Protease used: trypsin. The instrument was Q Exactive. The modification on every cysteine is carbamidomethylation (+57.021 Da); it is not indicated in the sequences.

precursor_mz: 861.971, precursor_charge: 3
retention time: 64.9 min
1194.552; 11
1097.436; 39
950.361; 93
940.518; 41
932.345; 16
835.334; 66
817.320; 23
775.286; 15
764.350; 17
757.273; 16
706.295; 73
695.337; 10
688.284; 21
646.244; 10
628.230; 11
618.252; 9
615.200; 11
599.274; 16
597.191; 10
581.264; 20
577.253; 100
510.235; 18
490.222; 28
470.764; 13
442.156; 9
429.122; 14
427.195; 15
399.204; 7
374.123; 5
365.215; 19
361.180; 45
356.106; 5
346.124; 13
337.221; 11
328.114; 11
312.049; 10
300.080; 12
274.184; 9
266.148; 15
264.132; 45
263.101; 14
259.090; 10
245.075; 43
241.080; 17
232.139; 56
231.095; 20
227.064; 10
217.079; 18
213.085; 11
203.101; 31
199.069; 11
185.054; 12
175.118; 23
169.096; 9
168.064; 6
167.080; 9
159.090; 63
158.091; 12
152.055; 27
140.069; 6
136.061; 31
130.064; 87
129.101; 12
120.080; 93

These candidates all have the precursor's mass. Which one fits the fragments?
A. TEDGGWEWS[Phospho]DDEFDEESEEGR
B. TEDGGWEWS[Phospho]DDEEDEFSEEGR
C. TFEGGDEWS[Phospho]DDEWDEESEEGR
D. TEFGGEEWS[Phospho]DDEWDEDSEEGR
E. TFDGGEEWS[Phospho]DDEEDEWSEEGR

Choice A, TEDGGWEWS[Phospho]DDEFDEESEEGR. Count the b and y ions that match: 13 for A, 11 for B, 8 for C, 6 for D and 5 for E.

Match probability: 99%
Labelled peaks: y_1 (175.118), y_2 (232.139), y_3 (361.180), y_4 (490.222), y_5 (577.253), y_6 (706.295), y_7 (835.334), y_8 (950.361), y_9 (1097.436), b_2 (231.095), b_3 (346.124), b_6 (646.244), b_7 (775.286), y_1-NH3 (158.091), y_6-H2O (688.284), y_7-H2O (817.320), y_8-H2O (932.345), b_2-H2O (213.085), b_3-H2O (328.114), b_5-H2O (442.156), b_6-H2O (628.230), b_7-H2O (757.273), a_2 (203.101), a_6 (618.252), int. ES-H2O (199.069), int. ES (217.079), int. ED-H2O (227.064), int. EE-H2O (241.080), int. ED (245.075), int. EE (259.090), int. FD (263.101), F immonium (120.080), W immonium (159.090)